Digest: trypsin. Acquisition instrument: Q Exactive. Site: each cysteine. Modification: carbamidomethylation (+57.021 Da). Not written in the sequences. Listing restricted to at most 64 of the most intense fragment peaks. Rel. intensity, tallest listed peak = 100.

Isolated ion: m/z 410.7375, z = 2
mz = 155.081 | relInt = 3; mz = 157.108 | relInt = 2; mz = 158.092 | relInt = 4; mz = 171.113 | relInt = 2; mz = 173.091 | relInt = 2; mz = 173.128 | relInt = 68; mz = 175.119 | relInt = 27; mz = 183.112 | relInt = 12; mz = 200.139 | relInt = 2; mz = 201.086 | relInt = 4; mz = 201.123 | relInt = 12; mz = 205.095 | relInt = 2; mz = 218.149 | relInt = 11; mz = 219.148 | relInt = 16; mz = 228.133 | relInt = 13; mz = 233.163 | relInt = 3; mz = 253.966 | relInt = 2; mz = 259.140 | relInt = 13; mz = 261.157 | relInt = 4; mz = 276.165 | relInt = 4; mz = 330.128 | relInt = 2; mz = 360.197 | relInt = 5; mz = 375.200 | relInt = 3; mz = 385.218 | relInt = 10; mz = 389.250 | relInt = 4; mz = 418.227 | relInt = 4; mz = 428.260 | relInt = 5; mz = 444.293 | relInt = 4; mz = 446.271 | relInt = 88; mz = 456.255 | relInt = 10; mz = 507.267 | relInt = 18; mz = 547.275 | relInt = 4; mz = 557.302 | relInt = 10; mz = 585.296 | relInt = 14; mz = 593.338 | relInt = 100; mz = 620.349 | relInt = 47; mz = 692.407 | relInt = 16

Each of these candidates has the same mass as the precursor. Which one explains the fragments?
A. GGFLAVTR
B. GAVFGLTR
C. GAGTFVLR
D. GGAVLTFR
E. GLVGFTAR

B - GAVFGLTR.

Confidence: confident
Annotated peaks: y1-H2O = 157.108 | y1-NH3 = 158.092 | AV internal = 171.113 | y1 = 175.119 | a3 = 200.139 | FG internal = 205.095 | b3 = 228.133 | y2-NH3 = 259.140 | y2 = 276.165 | b4 = 375.200 | y3 = 389.250 | y4-H2O = 428.260 | y4 = 446.271 | y5 = 593.338 | y6 = 692.407